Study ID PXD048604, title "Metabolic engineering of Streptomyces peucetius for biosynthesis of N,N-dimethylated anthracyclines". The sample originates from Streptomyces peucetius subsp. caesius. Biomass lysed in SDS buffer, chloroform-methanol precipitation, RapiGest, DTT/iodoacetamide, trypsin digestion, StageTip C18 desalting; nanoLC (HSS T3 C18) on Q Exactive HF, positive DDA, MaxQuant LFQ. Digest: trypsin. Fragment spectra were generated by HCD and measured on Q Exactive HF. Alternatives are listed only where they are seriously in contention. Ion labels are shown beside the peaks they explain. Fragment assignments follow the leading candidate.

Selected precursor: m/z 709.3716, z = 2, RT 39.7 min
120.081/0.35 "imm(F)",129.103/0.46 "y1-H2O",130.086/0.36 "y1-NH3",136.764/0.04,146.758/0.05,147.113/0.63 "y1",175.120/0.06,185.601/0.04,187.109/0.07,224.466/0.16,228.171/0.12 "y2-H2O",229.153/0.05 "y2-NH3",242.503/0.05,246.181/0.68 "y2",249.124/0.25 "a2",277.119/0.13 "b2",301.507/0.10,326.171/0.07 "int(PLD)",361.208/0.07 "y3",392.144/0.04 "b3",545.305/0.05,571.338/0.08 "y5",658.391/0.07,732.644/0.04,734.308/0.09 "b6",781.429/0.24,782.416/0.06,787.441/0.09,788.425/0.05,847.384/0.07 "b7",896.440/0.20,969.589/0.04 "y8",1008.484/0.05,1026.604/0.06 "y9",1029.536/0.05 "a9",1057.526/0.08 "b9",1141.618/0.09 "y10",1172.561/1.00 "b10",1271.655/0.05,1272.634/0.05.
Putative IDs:
1. FEN[Deamidated]GERLPLDVK [high]
Modified residues: deamidation on N3; Matched intensity: 76%; Observed mass: 1416.729 Da